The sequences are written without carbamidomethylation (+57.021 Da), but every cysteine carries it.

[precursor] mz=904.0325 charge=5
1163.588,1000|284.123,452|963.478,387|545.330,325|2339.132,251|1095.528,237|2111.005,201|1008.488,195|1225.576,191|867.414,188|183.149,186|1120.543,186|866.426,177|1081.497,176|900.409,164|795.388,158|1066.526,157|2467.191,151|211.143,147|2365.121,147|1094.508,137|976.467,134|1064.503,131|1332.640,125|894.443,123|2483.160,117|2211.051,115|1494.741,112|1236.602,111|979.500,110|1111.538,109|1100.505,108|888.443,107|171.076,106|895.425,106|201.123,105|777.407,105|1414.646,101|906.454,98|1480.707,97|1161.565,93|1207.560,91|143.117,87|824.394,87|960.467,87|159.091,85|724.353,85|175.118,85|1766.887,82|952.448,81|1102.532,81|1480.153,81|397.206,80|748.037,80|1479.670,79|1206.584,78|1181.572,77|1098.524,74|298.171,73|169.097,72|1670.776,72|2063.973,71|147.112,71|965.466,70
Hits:
- LKECCEKPLLEK[Methyl]SHCIAEVENDEMPADLPSLAADFVESK [0.10]
- LK[Methyl]ECCEKPLLEKSHCIAEVENDEMPADLPSLAADFVESK [0.10]
- LKECCEK[Methyl]PLLEKSHCIAEVENDEMPADLPSLAADFVESK [0.10]
- something unlisted [0.70]
Same sequence; the site is what is uncertain.
Precursor neutral mass: 4515.126 Da
Peaks accounted for for the first candidate: 147.112 y1, 284.123 PAD internal, 397.206 PADL internal, 724.353 y6, 795.388 y7, 866.426 y8, 900.409 precursor-H2O 5+, 979.500 y9, 1066.526 y10, 1111.538 b18-H2O 2+, 1120.543 b18 2+, 1161.565 b19-NH3 2+, 1163.588 y11, 1225.576 b20-H2O 2+, 1670.776 y30-H2O 2+, 1766.887 b14, 2111.005 b17, 2339.132 b19

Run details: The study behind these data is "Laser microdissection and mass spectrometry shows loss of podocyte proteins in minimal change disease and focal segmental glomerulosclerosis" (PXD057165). The sample material stems from Homo sapiens. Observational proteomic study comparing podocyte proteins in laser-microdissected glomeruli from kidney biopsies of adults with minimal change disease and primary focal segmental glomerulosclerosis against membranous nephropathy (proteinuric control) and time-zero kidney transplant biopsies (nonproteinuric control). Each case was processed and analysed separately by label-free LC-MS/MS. The sample: material: kidney glomeruli (laser-microdissected, FFPE biopsy); clinical group: membranous nephropathy. Protein digestion was performed with trypsin. Acquisition was done on Q Exactive.